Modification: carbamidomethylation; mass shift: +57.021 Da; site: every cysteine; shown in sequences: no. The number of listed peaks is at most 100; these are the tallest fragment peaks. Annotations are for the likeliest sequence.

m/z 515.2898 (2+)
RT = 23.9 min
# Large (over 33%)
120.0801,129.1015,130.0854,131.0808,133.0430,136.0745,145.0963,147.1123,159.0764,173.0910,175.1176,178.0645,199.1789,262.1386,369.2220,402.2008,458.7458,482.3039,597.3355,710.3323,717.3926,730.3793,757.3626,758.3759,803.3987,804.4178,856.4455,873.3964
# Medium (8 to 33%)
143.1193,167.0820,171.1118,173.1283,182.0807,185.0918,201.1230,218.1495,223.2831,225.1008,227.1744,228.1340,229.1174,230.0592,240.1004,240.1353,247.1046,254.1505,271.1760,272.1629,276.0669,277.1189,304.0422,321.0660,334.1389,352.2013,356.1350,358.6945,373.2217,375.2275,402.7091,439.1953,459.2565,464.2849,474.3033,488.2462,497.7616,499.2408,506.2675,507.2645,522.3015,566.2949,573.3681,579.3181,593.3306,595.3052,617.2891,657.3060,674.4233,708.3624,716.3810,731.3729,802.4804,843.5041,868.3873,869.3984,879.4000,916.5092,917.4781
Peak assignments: y1 +K (147.1123), y2 +A (218.1495), y4 +VF (464.2849), y5 +D (579.3181), y6 +H (716.3810), y6++ (358.6945), y7 +S (803.3987), y7++ (402.2008), y8++ +L (458.7458), b2 +IL (227.1744), b5 +SHD (566.2949), y1-H2O (129.1015), y1-NH3 (130.0854), y2-NH3 (201.1230), a2 (199.1789), int(SHDV) (439.1953), F immonium (120.0801)
Sequence: ILSHDVFAK (prob. 0.99)
Modifications: none; Calculated monoisotopic mass: 1028.5655 Da; Protein match: Vacuolar protein sorting-associated protein 52 homolog (vps-52, G5EFV8); Residues: 670-678; Protein's organism: Caenorhabditis elegans

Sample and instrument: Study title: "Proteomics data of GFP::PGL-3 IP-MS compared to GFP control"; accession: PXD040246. The analysed material came from Caenorhabditis elegans. Sample conditions: material: embryos; treatment: heat stress (26 °C); extract: GFP-Trap immunoprecipitation. The sample was digested using trypsin. Setup: Orbitrap Exploris 480, HCD.